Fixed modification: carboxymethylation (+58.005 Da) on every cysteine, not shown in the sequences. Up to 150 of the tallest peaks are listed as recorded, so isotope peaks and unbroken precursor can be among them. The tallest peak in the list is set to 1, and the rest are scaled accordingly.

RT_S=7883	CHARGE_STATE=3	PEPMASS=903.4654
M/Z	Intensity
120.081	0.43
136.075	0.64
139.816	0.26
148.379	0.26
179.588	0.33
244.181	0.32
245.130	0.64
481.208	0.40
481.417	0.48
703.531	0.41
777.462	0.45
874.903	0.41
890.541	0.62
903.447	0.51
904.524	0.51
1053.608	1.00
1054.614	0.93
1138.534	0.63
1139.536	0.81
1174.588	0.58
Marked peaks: 1053.61 -> b9; 1054.61 -> b9 iso1; 1139.54 -> y9 iso1; 245.13 -> int. PF; 136.08 -> imm Y; 1138.53 -> y9; 890.54 -> b8; 777.46 -> b7; 120.08 -> imm F
Interpretation: VLHVVQTLYPFSSVTEEELNFEK
Est. probability: 60%

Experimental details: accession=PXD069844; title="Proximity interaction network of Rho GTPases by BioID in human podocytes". Species of origin: Homo sapiens. Conditions of this sample: material: immortalized podocytes, streptavidin pulldown; treatment: BioID bait Rac1; genotype: nucleotide-free mutant. Protease: trypsin. Note that the instrument was Orbitrap Fusion.